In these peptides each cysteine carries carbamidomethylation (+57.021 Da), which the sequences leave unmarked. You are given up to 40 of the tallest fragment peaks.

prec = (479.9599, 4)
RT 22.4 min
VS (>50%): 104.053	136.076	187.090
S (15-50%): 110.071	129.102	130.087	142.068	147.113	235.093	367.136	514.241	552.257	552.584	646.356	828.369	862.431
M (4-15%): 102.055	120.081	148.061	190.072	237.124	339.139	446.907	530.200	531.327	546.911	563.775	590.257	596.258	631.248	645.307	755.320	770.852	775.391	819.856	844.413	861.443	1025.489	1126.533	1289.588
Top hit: MMNGGHYTYSEN(+0.98)RVEK
Conf.: fairly confident, 90%
Modified residues: deamidation on N12
Elemental formula: C80H121N23O28S2
Monoisotopic mass: 1915.8193 Da
Precursor error: -4.6 ppm
Share of listed intensity explained: 62%
Bond coverage: 10 of 15
Source protein: Parkinson disease protein 7 (PARK7, Q99497)
Protein positions: 133-148
Protein's organism: Homo sapiens
Precursor neutral mass: 1915.810 Da
Residues the ladder does not order: G4-H6, R13-E15
Fragment ions:
- 102.055: E immonium
- 104.053: M immonium
- 110.071: H immonium
- 129.102: y1-18
- 130.087: y1-17
- 136.076: Y immonium
- 147.113: y1
- 235.093: a2
- 514.241: y13(3+)
- 531.327: y4
- 552.257: y14(3+)
- 563.775: y9(2+)
- 645.307: y10(2+)
- 646.356: y5
- 770.852: y13(2+)
- 775.391: y6
- 844.413: y7-18
- 862.431: y7
- 1025.489: y8
- 1126.533: y9
- 1289.588: y10

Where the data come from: The analysed material came from Homo sapiens. The peptides come from proteins digested with trypsin. The peptide ions were fragmented by HCD.